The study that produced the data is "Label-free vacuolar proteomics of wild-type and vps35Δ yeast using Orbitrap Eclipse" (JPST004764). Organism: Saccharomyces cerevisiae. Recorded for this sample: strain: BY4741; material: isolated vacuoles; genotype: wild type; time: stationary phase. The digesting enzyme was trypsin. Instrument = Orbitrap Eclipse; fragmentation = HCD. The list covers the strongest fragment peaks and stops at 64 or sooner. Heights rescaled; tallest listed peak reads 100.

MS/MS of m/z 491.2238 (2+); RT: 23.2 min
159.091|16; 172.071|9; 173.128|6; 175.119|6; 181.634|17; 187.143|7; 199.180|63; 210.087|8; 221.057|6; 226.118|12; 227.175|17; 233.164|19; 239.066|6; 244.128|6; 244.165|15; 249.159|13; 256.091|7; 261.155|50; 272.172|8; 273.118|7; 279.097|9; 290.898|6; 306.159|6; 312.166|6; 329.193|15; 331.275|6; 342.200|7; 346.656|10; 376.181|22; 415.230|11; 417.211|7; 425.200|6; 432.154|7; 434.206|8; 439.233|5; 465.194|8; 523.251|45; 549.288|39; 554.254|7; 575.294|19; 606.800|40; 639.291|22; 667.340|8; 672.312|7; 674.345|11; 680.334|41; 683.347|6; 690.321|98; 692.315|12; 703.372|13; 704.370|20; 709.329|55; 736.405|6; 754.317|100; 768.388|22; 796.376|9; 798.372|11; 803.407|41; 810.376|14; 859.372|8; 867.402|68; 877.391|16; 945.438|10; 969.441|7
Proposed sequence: NGTWFDNK 99%
PTMs: none
Precursor mass error: -2.2 ppm
Bond coverage: 6 of 7
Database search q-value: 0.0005
From protein: Triacylglycerol lipase 4 (TGL4, P36165)
Peak assignments:
261.155: y(2) +NK
376.181: y(3) +D
523.251: y(4) +F
709.329: y(5) +W
810.376: y(6) +T
867.402: y(7) +G
434.206: y(7)++
172.071: b(2) +NG
273.118: b(3) +T
244.128: y(2)-NH3
346.656: y(5)-NH3++
425.200: y(7)-H2O++
256.091: b(3)-NH3
159.091: Imm-W
Further peaks fit a co-eluting peptide: ILDM(ox)YGPR, 2+, precursor 490.75. Ions: y(1) 175.119, b(2) 227.175, y(2) 272.172, y(3) 329.193, b(3) 342.200, y(5) 639.291, y(6) 754.317